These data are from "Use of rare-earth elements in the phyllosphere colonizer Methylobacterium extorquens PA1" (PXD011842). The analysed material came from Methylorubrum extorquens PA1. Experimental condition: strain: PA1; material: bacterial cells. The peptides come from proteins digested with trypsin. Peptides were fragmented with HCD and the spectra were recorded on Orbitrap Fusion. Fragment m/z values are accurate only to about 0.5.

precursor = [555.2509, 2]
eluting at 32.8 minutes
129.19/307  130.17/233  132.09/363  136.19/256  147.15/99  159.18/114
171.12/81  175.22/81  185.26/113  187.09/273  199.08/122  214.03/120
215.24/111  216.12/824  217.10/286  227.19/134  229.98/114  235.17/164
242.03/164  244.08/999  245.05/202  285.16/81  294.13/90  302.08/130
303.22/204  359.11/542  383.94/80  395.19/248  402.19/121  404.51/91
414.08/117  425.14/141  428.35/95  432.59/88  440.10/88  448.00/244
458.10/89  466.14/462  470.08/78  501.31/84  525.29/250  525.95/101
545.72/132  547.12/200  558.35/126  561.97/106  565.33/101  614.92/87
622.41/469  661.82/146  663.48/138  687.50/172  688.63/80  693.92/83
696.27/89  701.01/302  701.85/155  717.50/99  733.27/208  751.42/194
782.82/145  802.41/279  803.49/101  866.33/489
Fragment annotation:
y1 147.15
imm(W) 159.18
a2 216.12
b2 244.08
y2 294.13
b3 359.11
y3 395.19
y4 466.14
b4-H2O 470.08
y5 565.33
y6 622.41
y7 751.42
y8 866.33
Top hit: GWDEGVATM(ox)K
Assignment confidence: near certain
Alternative assignments: none
Modifications: oxidation on M9; Error: +1.2 ppm; Bond coverage: 8 of 9; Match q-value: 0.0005; Observed mass: 1108.487 Da; Residues whose order the peaks leave open: G1-W2